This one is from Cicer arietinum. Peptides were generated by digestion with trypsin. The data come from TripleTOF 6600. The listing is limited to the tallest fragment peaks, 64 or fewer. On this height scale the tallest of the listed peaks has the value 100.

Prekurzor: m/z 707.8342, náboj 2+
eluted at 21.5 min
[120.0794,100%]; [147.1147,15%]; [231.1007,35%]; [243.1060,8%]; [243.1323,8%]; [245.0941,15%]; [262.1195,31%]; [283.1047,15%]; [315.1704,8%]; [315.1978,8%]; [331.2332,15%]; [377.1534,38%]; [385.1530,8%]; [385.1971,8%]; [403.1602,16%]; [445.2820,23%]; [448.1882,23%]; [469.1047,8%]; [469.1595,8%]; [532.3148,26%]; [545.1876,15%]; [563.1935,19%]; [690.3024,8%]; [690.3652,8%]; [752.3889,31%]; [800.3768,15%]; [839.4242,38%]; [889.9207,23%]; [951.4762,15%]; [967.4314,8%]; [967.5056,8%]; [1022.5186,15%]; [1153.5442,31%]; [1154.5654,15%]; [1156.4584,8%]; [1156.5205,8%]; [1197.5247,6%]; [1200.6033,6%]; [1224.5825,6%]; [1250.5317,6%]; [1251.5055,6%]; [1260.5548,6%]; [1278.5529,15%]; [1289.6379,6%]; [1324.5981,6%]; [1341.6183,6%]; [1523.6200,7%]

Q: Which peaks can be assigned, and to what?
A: imm. F 120.08; y8+ 839.42; b2+ 262.12; y7+ 752.39; y11+ 1153.54; y5+ 532.31; y4+ 445.28; b4+ 448.19; y1+ 147.11; b2-NH3+ 245.09; y3+ 331.23; b12-H2O+ 1250.53; b12-NH3+ 1251.51

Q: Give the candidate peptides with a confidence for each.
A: FNDAQSGYSNAIK
Confidence in the match: 99%
Other candidates: none in contention

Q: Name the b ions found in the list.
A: b2 and b4.

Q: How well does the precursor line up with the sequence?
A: We calculate m/z 707.8335, so the error is +1.0 ppm.

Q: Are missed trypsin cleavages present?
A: There are none.

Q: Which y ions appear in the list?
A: y1, y3, y4, y5, y7, y8 and y11.